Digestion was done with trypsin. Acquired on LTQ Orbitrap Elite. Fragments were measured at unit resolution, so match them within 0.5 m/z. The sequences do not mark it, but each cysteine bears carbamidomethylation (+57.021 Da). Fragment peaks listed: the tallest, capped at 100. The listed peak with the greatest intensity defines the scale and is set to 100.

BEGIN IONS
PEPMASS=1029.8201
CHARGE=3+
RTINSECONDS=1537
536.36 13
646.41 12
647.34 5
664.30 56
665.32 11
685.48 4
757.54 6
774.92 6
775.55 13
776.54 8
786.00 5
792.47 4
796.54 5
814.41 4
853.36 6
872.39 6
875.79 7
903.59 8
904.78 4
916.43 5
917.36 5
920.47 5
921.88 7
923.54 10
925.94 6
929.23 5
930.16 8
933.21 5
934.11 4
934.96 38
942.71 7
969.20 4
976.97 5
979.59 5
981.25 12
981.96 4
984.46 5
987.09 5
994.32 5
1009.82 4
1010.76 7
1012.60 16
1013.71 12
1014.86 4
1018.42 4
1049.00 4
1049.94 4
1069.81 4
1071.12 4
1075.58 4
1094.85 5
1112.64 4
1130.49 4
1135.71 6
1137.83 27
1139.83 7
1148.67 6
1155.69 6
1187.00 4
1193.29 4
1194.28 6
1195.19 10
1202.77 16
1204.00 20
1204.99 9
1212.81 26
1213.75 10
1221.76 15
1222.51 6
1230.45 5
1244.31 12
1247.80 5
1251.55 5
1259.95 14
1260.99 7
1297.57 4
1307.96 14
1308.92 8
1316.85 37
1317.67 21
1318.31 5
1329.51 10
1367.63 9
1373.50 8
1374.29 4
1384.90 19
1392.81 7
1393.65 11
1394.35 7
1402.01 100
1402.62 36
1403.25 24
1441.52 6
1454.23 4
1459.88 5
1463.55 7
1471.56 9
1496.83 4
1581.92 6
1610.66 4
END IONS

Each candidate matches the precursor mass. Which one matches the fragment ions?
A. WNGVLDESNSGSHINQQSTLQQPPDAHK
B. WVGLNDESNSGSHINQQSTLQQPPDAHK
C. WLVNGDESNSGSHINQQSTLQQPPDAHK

Option: B; peptide: WVGLNDESNSGSHINQQSTLQQPPDAHK. Matched b and y ions stand at 21 for A, 23 for B and 21 for C.

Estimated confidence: 99%
Peaks accounted for: y6-H2O = 646.41, y6 = 664.30, y6 13C = 665.32, y7 = 792.47, b7 = 814.41, y8 = 920.47, y26+++ = 934.96, b27+++ = 981.25, y21++ = 1137.83, b21++ = 1148.67, b22++ = 1212.81, y11 = 1221.76, y23++ = 1259.95, y24++ = 1316.85, y26++ = 1402.01, b26++ = 1402.62, b27++ = 1471.56, b15 = 1610.66